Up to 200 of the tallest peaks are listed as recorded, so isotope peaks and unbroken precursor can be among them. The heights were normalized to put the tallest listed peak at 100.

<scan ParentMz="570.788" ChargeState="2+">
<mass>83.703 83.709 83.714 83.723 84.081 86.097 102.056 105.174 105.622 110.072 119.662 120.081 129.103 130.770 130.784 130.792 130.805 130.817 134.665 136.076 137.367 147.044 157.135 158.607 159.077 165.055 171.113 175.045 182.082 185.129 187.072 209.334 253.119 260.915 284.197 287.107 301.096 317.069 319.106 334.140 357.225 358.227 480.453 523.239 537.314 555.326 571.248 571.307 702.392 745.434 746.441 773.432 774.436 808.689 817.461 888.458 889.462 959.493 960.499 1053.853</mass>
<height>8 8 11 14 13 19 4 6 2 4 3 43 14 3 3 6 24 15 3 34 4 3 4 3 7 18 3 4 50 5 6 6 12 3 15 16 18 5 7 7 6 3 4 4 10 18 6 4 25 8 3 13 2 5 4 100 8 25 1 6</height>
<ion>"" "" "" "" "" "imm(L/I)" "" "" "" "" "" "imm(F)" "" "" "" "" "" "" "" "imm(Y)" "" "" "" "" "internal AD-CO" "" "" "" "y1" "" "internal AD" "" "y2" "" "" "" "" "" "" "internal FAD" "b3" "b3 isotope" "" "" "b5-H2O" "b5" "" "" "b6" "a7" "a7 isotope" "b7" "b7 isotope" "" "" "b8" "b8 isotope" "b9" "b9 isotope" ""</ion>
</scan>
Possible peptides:
#1 RISPTFADAY (prob. 99%)
Modified residues: none; Monoisotopic mass: 1139.5611 Da; Organism: Homo sapiens; Neutral mass: 1139.561 Da

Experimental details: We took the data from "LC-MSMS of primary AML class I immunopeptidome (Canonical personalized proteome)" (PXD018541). The sample under study is from Homo sapiens. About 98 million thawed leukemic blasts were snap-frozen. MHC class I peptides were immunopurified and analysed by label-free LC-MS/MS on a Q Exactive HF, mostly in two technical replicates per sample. Experimental condition: material: leukemic blasts; clinical group: acute myeloid leukemia; extract: MHC class I peptides. No digest: the peptides were measured without adding a protease. Acquired on Q Exactive HF.